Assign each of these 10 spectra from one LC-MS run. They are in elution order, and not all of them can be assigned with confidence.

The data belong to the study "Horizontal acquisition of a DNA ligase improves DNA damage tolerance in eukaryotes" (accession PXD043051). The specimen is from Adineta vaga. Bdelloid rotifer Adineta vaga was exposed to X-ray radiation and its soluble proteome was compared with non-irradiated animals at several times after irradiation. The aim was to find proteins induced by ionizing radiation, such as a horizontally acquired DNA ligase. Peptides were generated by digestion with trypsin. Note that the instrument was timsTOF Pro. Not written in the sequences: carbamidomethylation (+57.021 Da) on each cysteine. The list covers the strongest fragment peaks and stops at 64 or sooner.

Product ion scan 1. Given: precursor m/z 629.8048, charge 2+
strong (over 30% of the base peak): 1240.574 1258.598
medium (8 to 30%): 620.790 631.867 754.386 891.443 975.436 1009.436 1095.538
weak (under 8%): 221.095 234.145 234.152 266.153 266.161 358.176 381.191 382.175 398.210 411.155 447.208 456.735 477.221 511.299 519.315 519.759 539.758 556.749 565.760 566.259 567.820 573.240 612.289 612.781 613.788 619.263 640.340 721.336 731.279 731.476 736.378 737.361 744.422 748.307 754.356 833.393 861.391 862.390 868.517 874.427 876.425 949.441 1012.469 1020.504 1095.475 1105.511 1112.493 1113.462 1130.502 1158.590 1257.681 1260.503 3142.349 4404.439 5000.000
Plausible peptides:
* YGFHNEINHK (confidence 0.99)
Calculated monoisotopic mass: 1257.5891 Da | Explained intensity: 60% | Cleavages seen: 9 of 9 | Neutral mass: 1257.595 Da | Residues the ladder does not order: none
Assigned peaks:
* 1258.598 = parent
* 891.443 = y7
* 754.386 = y6
* 620.790 = parent-H2O 2+
* 1095.538 = y9
* 975.436 = b8
* 737.361 = y6-NH3
* 748.307 = b6
* 519.759 = y8 2+
* 1095.475 = b9-NH3
* 731.279 = b6-NH3
* 511.299 = y4
* 619.263 = b5
* 398.210 = y3
* 874.427 = y7-NH3
* 539.758 = y9-NH3 2+
* 640.340 = y5
* 1112.493 = b9
* 736.378 = y6-H2O
* 381.191 = y3-NH3
* 556.749 = b9 2+
* 1020.504 = y8-H2O
* 221.095 = b2
* 266.161 = y2-H2O
* 833.393 = a7
* 861.391 = b7

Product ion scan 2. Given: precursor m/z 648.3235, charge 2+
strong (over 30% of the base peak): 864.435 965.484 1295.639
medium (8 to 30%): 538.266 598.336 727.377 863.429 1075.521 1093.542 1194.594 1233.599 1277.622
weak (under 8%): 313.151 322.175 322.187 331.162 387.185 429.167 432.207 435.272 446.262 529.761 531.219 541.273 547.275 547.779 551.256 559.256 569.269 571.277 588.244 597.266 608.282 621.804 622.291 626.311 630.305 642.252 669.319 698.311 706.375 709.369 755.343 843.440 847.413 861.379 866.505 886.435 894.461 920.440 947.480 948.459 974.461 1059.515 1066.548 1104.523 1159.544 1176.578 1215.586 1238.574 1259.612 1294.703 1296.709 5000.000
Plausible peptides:
* TTQTYEHIFR (confidence 0.99)
Calculated monoisotopic mass: 1294.6306 Da | Explained intensity: 56% | Cleavages seen: 6 of 9 | Neutral mass: 1294.632 Da | Residues the ladder does not order: Y5-H7, F9-R10
Assigned peaks:
* 1295.639 = parent
* 864.435 = y6
* 965.484 = y7
* 1194.594 = y9
* 1093.542 = y8
* 538.266 = y8-H2O 2+
* 1176.578 = y9-H2O
* 974.461 = b8
* 547.779 = y8 2+ M+1
* 432.207 = b4
* 547.275 = y8 2+
* 313.151 = b3-H2O
* 948.459 = y7-NH3
* 861.379 = b7
* 322.187 = y2
* 435.272 = y3
* 531.219 = int TYEH
* 331.162 = b3
* 847.413 = y6-NH3
* 947.480 = y7-H2O

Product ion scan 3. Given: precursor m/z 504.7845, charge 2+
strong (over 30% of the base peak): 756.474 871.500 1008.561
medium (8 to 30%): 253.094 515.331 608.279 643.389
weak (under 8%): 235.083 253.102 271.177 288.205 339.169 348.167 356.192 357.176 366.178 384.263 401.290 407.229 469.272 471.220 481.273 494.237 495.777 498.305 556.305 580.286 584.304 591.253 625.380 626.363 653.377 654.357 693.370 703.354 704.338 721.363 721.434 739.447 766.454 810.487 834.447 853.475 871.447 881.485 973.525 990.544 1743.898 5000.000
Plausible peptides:
* HDIQNLLR (confidence 0.50)
* HDLQNLLR (confidence 0.50)
Neutral mass: 1007.554 Da
Assigned peaks (best match):
* 871.500 = y7
* 756.474 = y6
* 1008.561 = parent
* 643.389 = y5
* 253.094 = b2
* 515.331 = y4
* 608.279 = b5
* 494.237 = b4
* 366.178 = b3
* 348.167 = b3-H2O
* 721.363 = b6
* 626.363 = y5-NH3
* 471.220 = int DIQN
* 498.305 = y4-NH3
* 834.447 = b7
* 495.777 = parent-H2O 2+
* 356.192 = int IQN
* 693.370 = a6
* 739.447 = y6-NH3
* 401.290 = y3
* 357.176 = int DIQ
* 704.338 = b6-NH3
* 288.205 = y2
* 235.083 = b2-H2O
* 703.354 = b6-H2O
* 580.286 = a5
* 271.177 = y2-NH3
* 384.263 = y3-NH3
* 591.253 = b5-NH3

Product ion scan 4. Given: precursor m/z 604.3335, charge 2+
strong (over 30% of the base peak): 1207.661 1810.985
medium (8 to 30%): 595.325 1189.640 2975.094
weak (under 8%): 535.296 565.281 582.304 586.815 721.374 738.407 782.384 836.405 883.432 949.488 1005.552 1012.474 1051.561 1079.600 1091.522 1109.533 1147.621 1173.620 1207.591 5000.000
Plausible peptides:
* QLIDRPYFR (confidence 0.90)
Calculated monoisotopic mass: 1206.6509 Da | Explained intensity: 55% | Cleavages seen: 3 of 8 | Neutral mass: 1206.652 Da | Residues the ladder does not order: L2-D4, P6-R9
Assigned peaks:
* 1207.661 = parent
* 595.325 = parent-H2O 2+
* 738.407 = y5
* 582.304 = y4
* 836.405 = y6-NH3
* 949.488 = y7-NH3
* 721.374 = y5-NH3
* 565.281 = y4-NH3
* 1079.600 = y8

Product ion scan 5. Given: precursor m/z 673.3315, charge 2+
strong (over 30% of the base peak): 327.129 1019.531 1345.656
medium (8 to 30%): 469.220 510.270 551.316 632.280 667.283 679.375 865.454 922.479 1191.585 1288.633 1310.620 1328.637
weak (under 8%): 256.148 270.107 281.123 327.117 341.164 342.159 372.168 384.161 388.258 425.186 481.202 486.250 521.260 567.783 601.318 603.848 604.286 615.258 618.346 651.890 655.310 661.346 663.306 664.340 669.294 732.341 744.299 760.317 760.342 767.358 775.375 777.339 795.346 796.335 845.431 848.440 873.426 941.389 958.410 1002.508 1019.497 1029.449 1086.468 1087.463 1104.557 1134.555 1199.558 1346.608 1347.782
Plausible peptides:
* GPGDPGWQYQLK (confidence 0.99)
Calculated monoisotopic mass: 1344.6463 Da | Explained intensity: 77% | Cleavages seen: 11 of 11 | Neutral mass: 1344.648 Da | Residues the ladder does not order: none
Assigned peaks:
* 1019.531 = y8
* 1345.656 = parent
* 327.129 = b4
* 510.270 = y8 2+
* 551.316 = y4
* 679.375 = y5
* 1288.633 = y11
* 922.479 = y7
* 1191.585 = y10
* 865.454 = y6
* 469.220 = int PGWQ
* 632.280 = int PGWQY
* 667.283 = b7
* 760.342 = int PGWQYQ
* 1134.555 = y9
* 388.258 = y3
* 567.783 = y9 2+
* 795.346 = b8
* 481.202 = b6
* 270.107 = int PGD
* 958.410 = b9
* 941.389 = b9-NH3
* 777.339 = b8-H2O
* 1087.463 = b10 M+1
* 372.168 = int GWQ
* 1199.558 = b11
* 1002.508 = y8-NH3
* 1086.468 = b10
* 848.440 = y6-NH3

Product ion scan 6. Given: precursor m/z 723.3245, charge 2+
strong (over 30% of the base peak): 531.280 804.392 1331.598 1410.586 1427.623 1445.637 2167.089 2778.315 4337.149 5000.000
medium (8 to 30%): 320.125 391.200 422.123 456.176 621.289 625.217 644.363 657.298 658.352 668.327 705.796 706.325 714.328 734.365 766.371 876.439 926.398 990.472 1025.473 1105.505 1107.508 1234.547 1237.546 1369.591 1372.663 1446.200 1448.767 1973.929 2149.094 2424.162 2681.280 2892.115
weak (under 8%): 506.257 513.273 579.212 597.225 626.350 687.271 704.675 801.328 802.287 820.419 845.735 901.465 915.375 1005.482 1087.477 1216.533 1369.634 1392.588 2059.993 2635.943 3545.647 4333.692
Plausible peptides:
* NPEDWCLPEGTK (confidence 0.99)
Calculated monoisotopic mass: 1444.6293 Da | Explained intensity: 37% | Cleavages seen: 7 of 11 | Neutral mass: 1444.634 Da | Residues the ladder does not order: P8-K12
Assigned peaks:
* 1445.637 = parent
* 1331.598 = y11
* 531.280 = y5
* 804.392 = y7
* 990.472 = y8
* 644.363 = y6
* 1105.505 = y9
* 657.298 = y11-H2O 2+
* 456.176 = b4
* 1234.547 = y10
* 714.328 = parent-H2O 2+
* 626.350 = y6-H2O
* 1087.477 = y9-H2O
* 801.328 = int PEDWCL
* 802.287 = b6
* 1216.533 = y10-H2O
* 915.375 = b7
* 513.273 = y5-H2O

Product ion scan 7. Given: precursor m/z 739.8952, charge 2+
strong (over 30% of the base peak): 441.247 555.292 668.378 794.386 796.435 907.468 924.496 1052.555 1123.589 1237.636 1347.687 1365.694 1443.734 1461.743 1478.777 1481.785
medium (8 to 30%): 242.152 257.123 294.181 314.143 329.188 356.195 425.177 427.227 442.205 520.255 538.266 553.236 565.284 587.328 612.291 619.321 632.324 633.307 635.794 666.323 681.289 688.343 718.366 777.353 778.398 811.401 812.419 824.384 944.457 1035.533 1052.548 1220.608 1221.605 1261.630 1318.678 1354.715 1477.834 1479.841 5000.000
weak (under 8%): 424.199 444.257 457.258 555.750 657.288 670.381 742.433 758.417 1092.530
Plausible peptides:
* IQNAQQQINFFK (confidence 0.99)
Calculated monoisotopic mass: 1477.7678 Da | Explained intensity: 63% | Cleavages seen: 10 of 11 | Neutral mass: 1477.776 Da | Residues the ladder does not order: F11-K12
Assigned peaks:
* 1237.636 = y10
* 924.496 = b8
* 555.292 = b5
* 1478.777 = parent
* 1123.589 = y9
* 1052.555 = y8
* 668.378 = y5
* 796.435 = y6
* 1365.694 = y11
* 907.468 = b8-NH3
* 441.247 = y3
* 794.386 = b7-NH3
* 1035.533 = y8-NH3
* 538.266 = b5-NH3
* 666.323 = b6-NH3
* 442.205 = int QNAQ
* 427.227 = b4
* 356.195 = b3
* 619.321 = y10 2+
* 294.181 = y2
* 242.152 = b2
* 811.401 = b7
* 1220.608 = y10-NH3
* 257.123 = int QQ

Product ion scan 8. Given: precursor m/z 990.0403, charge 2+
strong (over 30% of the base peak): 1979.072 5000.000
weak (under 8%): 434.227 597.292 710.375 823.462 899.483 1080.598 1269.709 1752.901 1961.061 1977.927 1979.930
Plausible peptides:
* IISNDKDLSGIILYGTEK (confidence 0.90)
Calculated monoisotopic mass: 1978.0623 Da | Explained intensity: 63% | Cleavages seen: 6 of 17 | Neutral mass: 1978.066 Da | Residues the ladder does not order: S3-L8, S9-I11, G15-K18
Assigned peaks:
* 1979.072 = parent
* 1752.901 = y16
* 597.292 = y5
* 434.227 = y4
* 823.462 = y7
* 710.375 = y6
* 1080.598 = y10
* 1269.709 = b12
* 899.483 = b8

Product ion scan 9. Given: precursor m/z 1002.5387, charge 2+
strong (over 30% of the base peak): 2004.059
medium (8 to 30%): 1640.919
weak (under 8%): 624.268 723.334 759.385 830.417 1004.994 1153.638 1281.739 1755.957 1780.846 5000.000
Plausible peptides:
* TFDPYVKPLLAQPMDLR (confidence 0.90)
Calculated monoisotopic mass: 2003.0550 Da | Explained intensity: 96% | Cleavages seen: 7 of 16 | Neutral mass: 2003.063 Da | Residues the ladder does not order: T1-F2, P4-Y5, P8-L10, Q12-R17
Assigned peaks:
* 2004.059 = parent
* 1640.919 = y14
* 723.334 = b6
* 1153.638 = y10
* 1281.739 = y11
* 624.268 = b5
* 1755.957 = y15
* 830.417 = y7
* 759.385 = y6

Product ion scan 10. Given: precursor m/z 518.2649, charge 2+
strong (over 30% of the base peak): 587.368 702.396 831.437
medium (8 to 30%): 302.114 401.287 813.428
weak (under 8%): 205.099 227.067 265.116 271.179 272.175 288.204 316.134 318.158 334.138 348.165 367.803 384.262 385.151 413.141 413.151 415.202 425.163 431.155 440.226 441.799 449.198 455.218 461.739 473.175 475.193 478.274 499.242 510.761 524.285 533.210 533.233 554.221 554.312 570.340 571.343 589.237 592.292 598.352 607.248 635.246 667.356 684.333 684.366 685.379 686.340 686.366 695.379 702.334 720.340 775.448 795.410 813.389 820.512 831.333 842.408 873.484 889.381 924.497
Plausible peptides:
* GFEDWLLR (confidence 0.99)
Calculated monoisotopic mass: 1034.5185 Da | Explained intensity: 79% | Cleavages seen: 5 of 7 | Neutral mass: 1034.515 Da | Residues the ladder does not order: G1-F2, L7-R8
Assigned peaks:
* 831.437 = y6
* 702.396 = y5
* 587.368 = y4
* 813.428 = y6-H2O
* 401.287 = y3
* 302.114 = int DW
* 384.262 = y3-NH3
* 635.246 = b5
* 431.155 = b4-H2O
* 415.202 = int DWL
* 288.204 = y2
* 607.248 = a5
* 271.179 = y2-NH3
* 334.138 = b3
* 316.134 = b3-H2O
* 205.099 = b2
* 570.340 = y4-NH3